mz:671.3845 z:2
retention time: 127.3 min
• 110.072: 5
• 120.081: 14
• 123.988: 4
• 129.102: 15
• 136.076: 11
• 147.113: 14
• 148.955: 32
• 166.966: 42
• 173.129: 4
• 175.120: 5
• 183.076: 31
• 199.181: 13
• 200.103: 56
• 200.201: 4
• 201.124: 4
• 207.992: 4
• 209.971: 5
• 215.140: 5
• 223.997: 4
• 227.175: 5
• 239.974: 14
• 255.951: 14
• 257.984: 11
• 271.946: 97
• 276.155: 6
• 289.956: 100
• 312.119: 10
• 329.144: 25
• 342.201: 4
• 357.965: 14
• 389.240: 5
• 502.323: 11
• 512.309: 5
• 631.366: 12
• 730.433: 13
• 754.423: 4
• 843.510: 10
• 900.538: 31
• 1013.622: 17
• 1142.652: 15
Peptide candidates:
- AQELGLVELLEK, secure
Chemical formula: C60H104N14O20; Monoisotopic mass: 1340.7551 Da; Mass error: -0.5 ppm; Source protein: Ras GTPase-activating-like protein IQGAP3 (IQGAP3, Q86VI3); Protein positions: 346-357; Residues the ladder does not order: A1-Q2
Fragment matches: y1-H2O at 129.10, y1 at 147.11, b2-NH3 at 183.08, b2 at 200.10, y2 at 276.16, b3-NH3 at 312.12, b3 at 329.14, internal LVE at 342.20, y3 at 389.24, y4 at 502.32, y5 at 631.37, y6 at 730.43, y7 at 843.51, y8 at 900.54, y9 at 1013.62

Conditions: Source species: Homo sapiens. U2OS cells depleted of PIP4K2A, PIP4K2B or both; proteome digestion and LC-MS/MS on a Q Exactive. Cleavage enzyme: trypsin. Acquisition instrument: Q Exactive.